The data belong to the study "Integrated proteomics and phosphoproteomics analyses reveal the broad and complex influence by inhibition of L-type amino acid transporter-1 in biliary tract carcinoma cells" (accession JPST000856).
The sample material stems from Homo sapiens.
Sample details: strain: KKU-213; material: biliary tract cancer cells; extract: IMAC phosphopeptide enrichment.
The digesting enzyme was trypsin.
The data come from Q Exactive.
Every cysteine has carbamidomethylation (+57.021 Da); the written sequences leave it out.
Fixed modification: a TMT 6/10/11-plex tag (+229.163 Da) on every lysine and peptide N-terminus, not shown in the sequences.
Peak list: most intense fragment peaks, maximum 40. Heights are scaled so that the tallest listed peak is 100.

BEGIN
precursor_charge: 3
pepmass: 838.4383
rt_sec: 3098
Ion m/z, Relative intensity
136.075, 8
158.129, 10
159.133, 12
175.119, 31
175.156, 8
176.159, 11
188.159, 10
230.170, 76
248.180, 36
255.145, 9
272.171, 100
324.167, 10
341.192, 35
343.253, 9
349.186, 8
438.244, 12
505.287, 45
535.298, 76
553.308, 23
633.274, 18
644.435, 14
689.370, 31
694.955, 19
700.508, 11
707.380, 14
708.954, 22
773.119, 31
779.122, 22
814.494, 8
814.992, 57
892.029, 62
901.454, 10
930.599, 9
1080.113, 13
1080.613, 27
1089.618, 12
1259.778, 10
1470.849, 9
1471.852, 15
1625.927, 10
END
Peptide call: LKTEKEPDAT[Phospho]PPS[Phospho]PR, probability 0.99
Chemical formula: C96[13C]12H182N23[15N]3O37P2; Matched intensity: 57%; Bonds covered: 9 of 14; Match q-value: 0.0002; From protein: DNA excision repair protein ERCC-5 (ERCC5, P28715); Protein positions: 329-343; Protein's organism: Homo sapiens
Peak identities: 175.119 [y1], 230.170 [tag ion], 255.145 [y2-NH3], 272.171 [y2], 341.192 [y3-H3PO4], 343.253 [b1], 438.244 [y4-H3PO4], 535.298 [y5-H3PO4], 633.274 [y5], 644.435 [b5^2], 700.508 [b2], 708.954 [b6^2], 814.992 [b8^2], 892.029 [b10-H3PO4^2], 930.599 [b4]